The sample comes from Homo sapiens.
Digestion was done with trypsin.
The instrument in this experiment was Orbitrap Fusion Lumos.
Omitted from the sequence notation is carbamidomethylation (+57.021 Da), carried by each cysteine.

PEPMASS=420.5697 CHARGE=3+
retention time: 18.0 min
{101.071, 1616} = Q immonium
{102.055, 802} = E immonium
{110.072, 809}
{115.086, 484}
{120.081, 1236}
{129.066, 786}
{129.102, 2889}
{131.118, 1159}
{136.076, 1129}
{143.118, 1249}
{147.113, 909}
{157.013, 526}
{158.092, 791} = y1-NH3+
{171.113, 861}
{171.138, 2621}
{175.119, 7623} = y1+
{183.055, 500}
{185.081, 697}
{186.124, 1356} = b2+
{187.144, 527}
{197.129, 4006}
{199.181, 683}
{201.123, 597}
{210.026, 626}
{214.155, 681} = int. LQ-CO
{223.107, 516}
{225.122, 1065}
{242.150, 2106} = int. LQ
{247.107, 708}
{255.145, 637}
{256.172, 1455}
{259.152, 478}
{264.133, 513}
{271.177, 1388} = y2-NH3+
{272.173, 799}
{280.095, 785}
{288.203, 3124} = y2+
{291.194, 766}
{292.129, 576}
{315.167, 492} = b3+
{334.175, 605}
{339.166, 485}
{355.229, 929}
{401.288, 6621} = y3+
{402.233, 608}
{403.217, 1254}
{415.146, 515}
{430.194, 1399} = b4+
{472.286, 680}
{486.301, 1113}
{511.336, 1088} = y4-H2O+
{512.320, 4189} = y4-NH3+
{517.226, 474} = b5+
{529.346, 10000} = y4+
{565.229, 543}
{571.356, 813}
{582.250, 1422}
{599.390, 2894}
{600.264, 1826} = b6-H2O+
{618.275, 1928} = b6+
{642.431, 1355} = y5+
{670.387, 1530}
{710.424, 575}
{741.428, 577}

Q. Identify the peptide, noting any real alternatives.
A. GKEDSTLQLLR 99%

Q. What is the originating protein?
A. Protein chibby homolog 2 (CBY2, Q8NA61), residues 241 to 251.

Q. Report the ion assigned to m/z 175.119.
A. The annotation at m/z 175.119 is y1+, which stands for the last residue (R), charge 1+.